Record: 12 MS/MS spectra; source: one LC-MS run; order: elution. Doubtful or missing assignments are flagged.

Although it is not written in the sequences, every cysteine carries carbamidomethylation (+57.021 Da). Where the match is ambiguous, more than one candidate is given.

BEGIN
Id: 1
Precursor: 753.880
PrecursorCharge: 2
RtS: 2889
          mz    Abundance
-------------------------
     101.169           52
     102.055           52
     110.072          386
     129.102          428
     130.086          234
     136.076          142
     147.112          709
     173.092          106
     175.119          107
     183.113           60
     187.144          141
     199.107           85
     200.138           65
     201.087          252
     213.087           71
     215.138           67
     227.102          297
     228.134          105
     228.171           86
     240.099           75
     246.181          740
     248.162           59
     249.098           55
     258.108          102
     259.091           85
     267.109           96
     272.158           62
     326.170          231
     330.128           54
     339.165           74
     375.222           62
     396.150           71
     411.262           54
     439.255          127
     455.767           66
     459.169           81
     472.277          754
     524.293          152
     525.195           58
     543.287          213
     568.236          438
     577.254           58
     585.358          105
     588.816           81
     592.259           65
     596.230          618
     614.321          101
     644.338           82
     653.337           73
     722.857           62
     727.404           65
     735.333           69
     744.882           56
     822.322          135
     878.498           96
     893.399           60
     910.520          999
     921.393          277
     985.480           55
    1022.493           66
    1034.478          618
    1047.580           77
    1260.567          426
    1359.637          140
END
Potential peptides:
  AEEEHPEVLPEVK picked at isotope +1 [confident]
Cleavages seen: 10 of 12; Taxon: Marchantia polymorpha; Order taken from the database: A1-E2, P6-E7
Peak assignments: {"immonium E": 102.055, "immonium H": 110.072, "y1-H2O": 129.102, "y1-NH3": 130.086, "y1": 147.112, "a2": 173.092, "internal PE-CO": 199.107, "b2": 201.087, "internal PE": 227.102, "y2-H2O": 228.171, "y2": 246.181, "internal EH-H2O": 249.098, "internal EE": 259.091, "internal EH": 267.109, "internal PEV": 326.170, "b3": 330.128, "y3": 375.222, "internal EEH": 396.150, "internal PEVL": 439.255, "y8++": 455.767, "b4": 459.169, "y4": 472.277, "y9++": 524.293, "internal EEEH": 525.195, "a5": 568.236, "y5": 585.358, "y10++": 588.816, "b5": 596.230, "y11-H2O++": 644.338, "y11++": 653.337, "b7": 822.322, "a8": 893.399, "y8": 910.520, "b8": 921.393, "b9": 1034.478, "y9": 1047.580, "b11": 1260.567, "b12": 1359.637}

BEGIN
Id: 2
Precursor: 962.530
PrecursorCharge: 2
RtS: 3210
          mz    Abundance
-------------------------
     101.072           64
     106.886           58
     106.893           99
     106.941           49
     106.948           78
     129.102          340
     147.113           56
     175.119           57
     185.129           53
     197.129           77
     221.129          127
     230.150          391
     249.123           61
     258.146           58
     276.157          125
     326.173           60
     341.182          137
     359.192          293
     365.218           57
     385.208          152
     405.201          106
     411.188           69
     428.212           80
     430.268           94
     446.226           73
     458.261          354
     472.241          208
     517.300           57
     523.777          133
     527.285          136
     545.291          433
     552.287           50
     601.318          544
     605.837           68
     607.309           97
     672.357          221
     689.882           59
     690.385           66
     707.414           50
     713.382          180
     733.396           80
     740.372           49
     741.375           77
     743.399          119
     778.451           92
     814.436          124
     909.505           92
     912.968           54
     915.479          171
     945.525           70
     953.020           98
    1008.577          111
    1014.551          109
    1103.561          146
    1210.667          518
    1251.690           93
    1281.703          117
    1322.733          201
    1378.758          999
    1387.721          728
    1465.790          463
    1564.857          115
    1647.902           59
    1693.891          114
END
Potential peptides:
  TKEVSPAPVVTAAAPVEEK picked at isotope +1 [confident]
Cleavages seen: 15 of 18; Taxon: Marchantia polymorpha; Order taken from the database: T1-K2, P8-V9, P15-V16
Peak assignments: {"y1-H2O": 129.102, "y1": 147.113, "internal PV": 197.129, "b2": 230.150, "y2-H2O": 258.146, "y2": 276.157, "internal PVE": 326.173, "b3-H2O": 341.182, "b3": 359.192, "internal PAPV": 365.218, "y3": 405.201, "a4": 430.268, "b4": 458.261, "a5": 517.300, "b5-H2O": 527.285, "b5": 545.291, "y5": 601.318, "y12++": 605.837, "y6": 672.357, "y14++": 689.882, "y14++ 13C": 690.385, "b7": 713.382, "y15++": 733.396, "y7": 743.399, "y8": 814.436, "b9": 909.505, "y9": 915.479, "p-H2O++": 953.020, "b10": 1008.577, "y10": 1014.551, "y12": 1210.667, "b13": 1251.690, "y13": 1281.703, "b14": 1322.733, "y14": 1378.758, "y15": 1465.790, "y16": 1564.857, "b17": 1647.902, "y17": 1693.891}

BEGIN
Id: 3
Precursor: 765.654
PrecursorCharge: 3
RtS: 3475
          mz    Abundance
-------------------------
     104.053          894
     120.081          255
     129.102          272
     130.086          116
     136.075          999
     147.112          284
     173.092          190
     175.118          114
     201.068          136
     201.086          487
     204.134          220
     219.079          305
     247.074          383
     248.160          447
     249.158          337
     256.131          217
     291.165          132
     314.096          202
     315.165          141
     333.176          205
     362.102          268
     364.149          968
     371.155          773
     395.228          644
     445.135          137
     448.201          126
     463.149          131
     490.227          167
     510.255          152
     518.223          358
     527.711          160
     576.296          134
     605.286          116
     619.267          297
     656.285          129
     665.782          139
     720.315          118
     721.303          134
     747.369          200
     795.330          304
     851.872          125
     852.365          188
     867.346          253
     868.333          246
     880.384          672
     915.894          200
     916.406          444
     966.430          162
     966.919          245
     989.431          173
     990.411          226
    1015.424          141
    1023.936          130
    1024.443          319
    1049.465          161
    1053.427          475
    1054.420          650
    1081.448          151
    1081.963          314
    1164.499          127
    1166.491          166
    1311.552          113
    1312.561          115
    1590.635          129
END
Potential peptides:
  MDDTAGLYDFDDKDDKDEGK picked at isotope +2 [confident]
Cleavages seen: 16 of 19; Taxon: Marchantia polymorpha; Order taken from the database: D12-D15
Peak assignments: {"immonium M": 104.053, "immonium F": 120.081, "y1-H2O": 129.102, "y1-NH3": 130.086, "immonium Y": 136.075, "y1": 147.112, "internal TA": 173.092, "y2": 204.134, "a2": 219.079, "b2": 247.074, "y3-H2O": 315.165, "y3": 333.176, "b3": 362.102, "b4-H2O": 445.135, "y4": 448.201, "b4": 463.149, "y5": 576.296, "y11++": 656.285, "y19+++": 721.303, "y13++": 795.330, "y14++": 851.872, "b8": 867.346, "y15++": 880.384, "y16++": 915.894, "y17++": 966.430, "y18-NH3++": 1015.424, "y18++": 1023.936, "y18++ 13C": 1024.443, "y9": 1049.465, "y19++": 1081.448, "y10": 1164.499, "y11": 1311.552, "y11 13C": 1312.561}

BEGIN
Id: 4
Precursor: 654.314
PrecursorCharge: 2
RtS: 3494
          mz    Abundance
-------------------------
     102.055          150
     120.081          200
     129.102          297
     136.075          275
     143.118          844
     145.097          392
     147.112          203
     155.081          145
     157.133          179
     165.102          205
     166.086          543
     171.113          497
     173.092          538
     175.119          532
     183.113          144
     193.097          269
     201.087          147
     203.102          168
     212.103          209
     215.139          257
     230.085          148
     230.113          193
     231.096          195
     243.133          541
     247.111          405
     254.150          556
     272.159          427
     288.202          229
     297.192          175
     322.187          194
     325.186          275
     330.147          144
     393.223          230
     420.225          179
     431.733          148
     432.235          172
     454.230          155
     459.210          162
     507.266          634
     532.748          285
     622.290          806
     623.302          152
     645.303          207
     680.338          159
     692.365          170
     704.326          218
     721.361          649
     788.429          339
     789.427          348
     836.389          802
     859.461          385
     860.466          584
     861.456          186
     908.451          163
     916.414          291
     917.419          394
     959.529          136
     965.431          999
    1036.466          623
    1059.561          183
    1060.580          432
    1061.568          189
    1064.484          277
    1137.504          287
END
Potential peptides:
  GLTAEDVN[Deamidated]NAFR [probable]
Cleavages seen: 10 of 11; Taxon: Marchantia polymorpha; Order taken from the database: G1-L2
Peak assignments: {"immonium E": 102.055, "immonium F": 120.081, "a2": 143.118, "internal TA-CO": 145.097, "internal TA-H2O": 155.081, "b2": 171.113, "internal TA": 173.092, "y1": 175.119, "internal AE": 201.087, "internal LT": 215.139, "b3-H2O": 254.150, "b3": 272.159, "y2": 322.187, "b4-H2O": 325.186, "y3": 393.223, "b5-H2O": 454.230, "y4": 507.266, "y5": 622.290, "p-H2O++": 645.303, "y6-NH3": 704.326, "y6": 721.361, "y7": 836.389, "y8": 965.431, "y9": 1036.466, "y10": 1137.504}

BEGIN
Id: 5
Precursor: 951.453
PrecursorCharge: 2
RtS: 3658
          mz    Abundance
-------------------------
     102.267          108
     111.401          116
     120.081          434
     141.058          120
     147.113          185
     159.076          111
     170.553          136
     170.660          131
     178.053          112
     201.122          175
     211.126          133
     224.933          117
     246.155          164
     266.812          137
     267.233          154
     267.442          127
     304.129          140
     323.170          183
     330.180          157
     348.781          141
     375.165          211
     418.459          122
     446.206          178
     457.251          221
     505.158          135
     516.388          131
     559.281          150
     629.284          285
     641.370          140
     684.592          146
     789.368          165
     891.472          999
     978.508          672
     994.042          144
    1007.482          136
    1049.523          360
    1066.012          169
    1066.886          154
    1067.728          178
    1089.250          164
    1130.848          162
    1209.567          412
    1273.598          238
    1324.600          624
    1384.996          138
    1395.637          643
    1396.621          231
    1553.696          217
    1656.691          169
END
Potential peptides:
  LSFSAADCASPATTTATTK picked at isotope +1 [probable]
Cleavages seen: 9 of 18; Taxon: Marchantia polymorpha; Order taken from the database: L1-S2, S4-A5, P11-T18
Peak assignments: {"immonium F": 120.081, "y1": 147.113, "internal SA": 159.076, "b2": 201.122, "b3-H2O": 330.180, "b6-H2O": 559.281, "y9": 891.472, "y10": 978.508, "y11": 1049.523, "y12": 1209.567, "y13": 1324.600, "y14": 1395.637, "y16": 1553.696}

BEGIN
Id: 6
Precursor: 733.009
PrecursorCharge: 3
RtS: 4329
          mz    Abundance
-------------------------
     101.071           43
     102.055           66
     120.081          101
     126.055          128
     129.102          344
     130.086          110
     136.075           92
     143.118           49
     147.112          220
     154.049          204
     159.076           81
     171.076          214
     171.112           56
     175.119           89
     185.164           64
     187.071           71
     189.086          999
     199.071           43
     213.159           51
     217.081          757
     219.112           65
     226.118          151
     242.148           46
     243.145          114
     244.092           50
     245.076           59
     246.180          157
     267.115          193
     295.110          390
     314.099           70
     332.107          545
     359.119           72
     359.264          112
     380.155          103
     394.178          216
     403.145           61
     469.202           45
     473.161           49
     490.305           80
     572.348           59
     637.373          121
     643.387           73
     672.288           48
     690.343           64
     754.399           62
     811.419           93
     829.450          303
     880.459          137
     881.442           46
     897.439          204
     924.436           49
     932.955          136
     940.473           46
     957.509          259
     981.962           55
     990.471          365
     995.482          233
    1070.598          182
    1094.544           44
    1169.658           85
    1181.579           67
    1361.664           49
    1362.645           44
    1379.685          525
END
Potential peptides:
  SEDAGDNKPTSVDNEFMLVK picked at isotope +1 [confident]
Cleavages seen: 15 of 19; Order taken from the database: S1-E2, G5-D6, P9-T10, N14-E15
Peak assignments: {"immonium E": 102.055, "immonium F": 120.081, "y1-H2O": 129.102, "y1-NH3": 130.086, "y1": 147.112, "internal DA-CO": 159.076, "internal LV-CO": 185.164, "internal DA": 187.071, "a2": 189.086, "b2-H2O": 199.071, "internal LV": 213.159, "b2": 217.081, "internal NK": 243.145, "internal NE": 244.092, "internal ED": 245.076, "y2": 246.180, "b3-H2O": 314.099, "b3": 332.107, "internal DNE": 359.119, "y3": 359.264, "b4": 403.145, "y4": 490.305, "y5": 637.373, "y12++": 690.343, "y13++": 754.399, "y14++": 811.419, "y7": 880.459, "y16++": 897.439, "y17-NH3++": 924.436, "y17++": 932.955, "y18-NH3++": 981.962, "y18++": 990.471, "y8": 995.482, "y9": 1094.544, "y10": 1181.579, "y12-H2O": 1361.664, "y12-NH3": 1362.645, "y12": 1379.685}

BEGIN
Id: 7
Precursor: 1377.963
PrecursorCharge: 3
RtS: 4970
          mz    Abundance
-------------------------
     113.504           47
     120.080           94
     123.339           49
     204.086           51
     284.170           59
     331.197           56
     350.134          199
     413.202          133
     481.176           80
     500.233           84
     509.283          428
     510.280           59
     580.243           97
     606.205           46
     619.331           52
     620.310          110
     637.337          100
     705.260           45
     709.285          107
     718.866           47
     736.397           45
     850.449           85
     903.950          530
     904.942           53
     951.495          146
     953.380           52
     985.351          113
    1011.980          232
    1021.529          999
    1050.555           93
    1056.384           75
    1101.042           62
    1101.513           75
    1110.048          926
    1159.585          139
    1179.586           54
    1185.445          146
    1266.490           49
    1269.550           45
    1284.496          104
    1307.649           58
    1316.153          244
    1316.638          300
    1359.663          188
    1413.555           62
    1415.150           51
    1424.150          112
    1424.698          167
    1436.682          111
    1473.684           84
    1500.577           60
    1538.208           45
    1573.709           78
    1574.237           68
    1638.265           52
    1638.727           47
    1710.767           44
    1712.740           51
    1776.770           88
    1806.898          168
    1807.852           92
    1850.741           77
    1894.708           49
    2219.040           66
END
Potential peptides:
  SDFMVEM[Oxidation]EAEVESPSEVPVSEPSSVEQEVTNVQPQHK picked at isotope +1 [confident]
Cleavages seen: 24 of 36; Taxon: Marchantia polymorpha; Order taken from the database: S1-F3, P14-E16, P18-V19, S20-E21, P22-V25, Q27-E28, P34-Q35, H36-K37
Peak assignments: {"immonium F": 120.080, "y2": 284.170, "b3": 350.134, "internal VESP": 413.202, "b4": 481.176, "internal PSSVE": 500.233, "y4": 509.283, "b5": 580.243, "y5-NH3": 620.310, "y5": 637.337, "b6": 709.285, "y12++": 718.866, "y6": 736.397, "y7": 850.449, "y16++": 903.950, "y8": 951.495, "b8": 985.351, "y18++": 1011.980, "y9": 1050.555, "b9": 1056.384, "y20-H2O++": 1101.042, "y20++": 1110.048, "y21++": 1159.585, "b10": 1185.445, "b11-H2O": 1266.490, "b11": 1284.496, "y11": 1307.649, "y24++": 1316.153, "y25++": 1359.663, "b12": 1413.555, "b13": 1500.577, "y30++": 1638.265, "y16": 1806.898}

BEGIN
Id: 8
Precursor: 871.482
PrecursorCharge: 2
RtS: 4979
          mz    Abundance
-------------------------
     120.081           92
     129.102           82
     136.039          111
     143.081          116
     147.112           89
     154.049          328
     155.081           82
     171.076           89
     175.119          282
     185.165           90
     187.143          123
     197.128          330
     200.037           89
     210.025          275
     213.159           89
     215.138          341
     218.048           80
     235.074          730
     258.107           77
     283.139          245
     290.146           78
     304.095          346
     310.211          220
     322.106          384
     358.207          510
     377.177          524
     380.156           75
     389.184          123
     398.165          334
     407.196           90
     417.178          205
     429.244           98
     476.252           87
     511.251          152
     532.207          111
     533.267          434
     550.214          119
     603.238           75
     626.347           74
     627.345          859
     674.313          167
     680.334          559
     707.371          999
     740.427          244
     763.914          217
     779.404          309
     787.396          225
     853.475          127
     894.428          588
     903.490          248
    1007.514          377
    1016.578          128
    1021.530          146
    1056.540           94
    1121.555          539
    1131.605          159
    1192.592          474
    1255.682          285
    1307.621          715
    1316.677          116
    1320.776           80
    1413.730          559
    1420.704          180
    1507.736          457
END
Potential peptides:
  ITIPGQDLYLPTAPNK picked at isotope +1 [confident]
Cleavages seen: 11 of 15; Order taken from the database: I1-T2, G5-Q6, P11-T12, P14-N15
Peak assignments: {"y1-H2O": 129.102, "y1": 147.112, "a2": 187.143, "b2-H2O": 197.128, "b2": 215.138, "internal PGQ": 283.139, "b3-H2O": 310.211, "y3": 358.207, "internal PGQD": 398.165, "y4": 429.244, "internal PGQDL": 511.251, "y6": 627.345, "internal PGQDLY": 674.313, "y13++": 707.371, "y7": 740.427, "y14++": 763.914, "y8": 903.490, "y9": 1016.578, "y10": 1131.605, "y12": 1316.677, "y13": 1413.730}

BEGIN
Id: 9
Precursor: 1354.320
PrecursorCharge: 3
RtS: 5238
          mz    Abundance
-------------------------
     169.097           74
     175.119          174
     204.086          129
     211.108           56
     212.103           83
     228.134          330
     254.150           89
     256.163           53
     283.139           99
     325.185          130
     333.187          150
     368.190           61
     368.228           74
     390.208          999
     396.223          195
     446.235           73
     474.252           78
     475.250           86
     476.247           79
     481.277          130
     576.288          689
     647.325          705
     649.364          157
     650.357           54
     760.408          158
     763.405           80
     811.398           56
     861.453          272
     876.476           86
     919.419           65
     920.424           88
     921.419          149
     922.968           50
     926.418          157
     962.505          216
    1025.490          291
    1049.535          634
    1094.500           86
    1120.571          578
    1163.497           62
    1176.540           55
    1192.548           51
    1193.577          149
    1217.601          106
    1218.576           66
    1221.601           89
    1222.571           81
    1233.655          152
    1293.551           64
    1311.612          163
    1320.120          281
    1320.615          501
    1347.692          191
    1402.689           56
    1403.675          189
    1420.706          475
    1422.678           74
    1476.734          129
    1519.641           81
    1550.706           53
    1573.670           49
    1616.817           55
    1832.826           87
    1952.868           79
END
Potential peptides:
  INPAPGVNLSENDVPVTNSGSYDNQENLASTTLAWGGTR picked at isotope +2 [probable]
Cleavages seen: 20 of 38; Order taken from the database: I1-N2, P5-V7, L9-V14, P15-V16, T17-Q25, G37-T38
Peak assignments: {"internal PA": 169.097, "y1": 175.119, "b2-NH3": 211.108, "internal NP": 212.103, "b2": 228.134, "internal PGV": 254.150, "internal NPA": 283.139, "b3": 325.185, "y3": 333.187, "internal PGVN": 368.190, "a4": 368.228, "y4": 390.208, "b4": 396.223, "b5-NH3": 476.247, "internal PGVNL": 481.277, "y5": 576.288, "y6": 647.325, "b7": 649.364, "y7": 760.408, "b8": 763.405, "y8": 861.453, "y9": 962.505, "y10": 1049.535, "y11": 1120.571, "y12": 1233.655, "y25-NH3++": 1311.612, "y25++": 1320.120, "y25++ 13C": 1320.615, "y13": 1347.692, "b14-H2O": 1402.689, "b14-NH3": 1403.675, "b14": 1420.706, "y14": 1476.734, "b16": 1616.817}

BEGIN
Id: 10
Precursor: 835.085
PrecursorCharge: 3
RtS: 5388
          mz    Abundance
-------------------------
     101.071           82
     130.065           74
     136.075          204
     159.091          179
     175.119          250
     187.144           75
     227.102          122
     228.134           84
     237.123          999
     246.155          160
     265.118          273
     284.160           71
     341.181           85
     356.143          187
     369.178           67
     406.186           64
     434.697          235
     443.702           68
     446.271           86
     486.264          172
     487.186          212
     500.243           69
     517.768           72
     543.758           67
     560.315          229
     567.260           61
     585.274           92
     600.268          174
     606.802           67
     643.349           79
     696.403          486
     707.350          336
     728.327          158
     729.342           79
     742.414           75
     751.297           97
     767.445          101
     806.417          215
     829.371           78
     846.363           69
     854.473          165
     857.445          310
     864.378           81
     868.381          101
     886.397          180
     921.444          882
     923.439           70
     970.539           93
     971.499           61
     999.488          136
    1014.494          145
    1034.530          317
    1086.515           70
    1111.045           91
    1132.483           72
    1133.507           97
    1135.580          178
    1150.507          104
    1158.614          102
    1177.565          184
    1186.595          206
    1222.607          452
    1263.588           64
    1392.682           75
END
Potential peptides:
  VQLNNDQTWLIYCSAPLPVDR picked at isotope +1 [likely]
Peak assignments: {"immonium Q": 101.071, "immonium Y": 136.075, "immonium W": 159.091, "y1": 175.119, "b2": 228.134, "y4": 486.264, "y6": 696.403, "y7": 767.445, "y8": 854.473, "y9": 1014.494, "y10": 1177.565}

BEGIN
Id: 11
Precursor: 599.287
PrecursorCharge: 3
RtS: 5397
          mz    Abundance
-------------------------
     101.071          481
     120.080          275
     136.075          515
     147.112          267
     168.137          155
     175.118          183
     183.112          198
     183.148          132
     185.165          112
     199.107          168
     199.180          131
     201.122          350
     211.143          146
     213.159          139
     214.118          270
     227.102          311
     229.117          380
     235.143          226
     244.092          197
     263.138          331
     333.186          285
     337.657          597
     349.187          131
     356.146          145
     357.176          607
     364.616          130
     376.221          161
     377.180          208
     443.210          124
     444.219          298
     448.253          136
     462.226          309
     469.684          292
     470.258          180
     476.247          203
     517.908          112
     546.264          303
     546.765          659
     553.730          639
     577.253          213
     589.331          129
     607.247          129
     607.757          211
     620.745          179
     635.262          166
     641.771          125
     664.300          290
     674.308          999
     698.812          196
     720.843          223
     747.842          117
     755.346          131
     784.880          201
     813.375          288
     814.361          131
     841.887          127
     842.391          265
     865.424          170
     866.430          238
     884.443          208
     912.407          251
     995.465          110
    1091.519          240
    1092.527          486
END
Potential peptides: no reliable match

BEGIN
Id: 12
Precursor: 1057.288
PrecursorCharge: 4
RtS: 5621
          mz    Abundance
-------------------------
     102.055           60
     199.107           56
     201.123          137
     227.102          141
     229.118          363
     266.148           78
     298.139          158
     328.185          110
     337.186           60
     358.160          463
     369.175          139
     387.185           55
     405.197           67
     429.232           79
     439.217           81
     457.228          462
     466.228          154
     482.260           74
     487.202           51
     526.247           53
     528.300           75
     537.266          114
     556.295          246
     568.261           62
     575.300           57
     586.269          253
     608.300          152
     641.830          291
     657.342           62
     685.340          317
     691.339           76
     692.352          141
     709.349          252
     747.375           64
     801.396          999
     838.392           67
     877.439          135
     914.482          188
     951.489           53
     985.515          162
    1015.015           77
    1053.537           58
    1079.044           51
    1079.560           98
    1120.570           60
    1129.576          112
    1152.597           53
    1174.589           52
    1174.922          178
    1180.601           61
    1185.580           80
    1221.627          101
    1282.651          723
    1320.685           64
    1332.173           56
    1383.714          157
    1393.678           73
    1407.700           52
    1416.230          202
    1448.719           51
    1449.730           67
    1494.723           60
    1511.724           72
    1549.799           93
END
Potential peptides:
  VEEVVEPPAAEAATPAPVEEKVEELVQTPEAAIPEAVEEK picked at isotope +2 [probable]
Cleavages seen: 15 of 39; Taxon: Marchantia polymorpha; Order taken from the database: V1-E2, P7-T14, P15-A16, P17-Q27, E30-A31, P34-E35, A36-V37, E38-K40
Peak assignments: {"immonium E": 102.055, "internal TP": 199.107, "a2": 201.123, "internal EP": 227.102, "b2": 229.118, "internal PPA": 266.148, "internal PEA": 298.139, "internal EVV": 328.185, "internal PPAA": 337.186, "b3": 358.160, "internal PAAE": 369.175, "y3-H2O": 387.185, "y3": 405.197, "a4": 429.232, "b4-H2O": 439.217, "b4": 457.228, "internal PPAAE": 466.228, "internal PEAAI": 482.260, "internal PEAVE": 526.247, "a5": 528.300, "internal PPAAEA": 537.266, "b5": 556.295, "y5": 575.300, "y12++": 641.830, "a6": 657.342, "b6": 685.340, "y13++": 692.352, "y14-H2O++": 747.375, "y7": 801.396, "y8": 914.482, "y9": 985.515, "y34+++": 1180.601, "y11": 1185.580, "y12": 1282.651, "y24++": 1332.173, "y13": 1383.714, "b14": 1393.678, "y26-NH3++": 1407.700, "y26++": 1416.230, "y14-NH3": 1494.723}

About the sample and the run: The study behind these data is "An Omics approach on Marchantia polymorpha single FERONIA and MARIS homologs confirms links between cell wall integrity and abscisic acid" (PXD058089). The sample material stems from Marchantia polymorpha. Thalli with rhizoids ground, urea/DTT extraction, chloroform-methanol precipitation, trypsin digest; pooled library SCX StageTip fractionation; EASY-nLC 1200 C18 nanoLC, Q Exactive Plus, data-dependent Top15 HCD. Experimental condition: run type: fraction series; material: thallus with rhizoids; pooled conditions: Tak-1, Tak-2, Mpfer-1, Mpmri-1; extract: strong cation exchange fractionation; fraction: SCX fraction 5. Digested with trypsin. Mass spectrometer Q Exactive Plus, fragmentation HCD.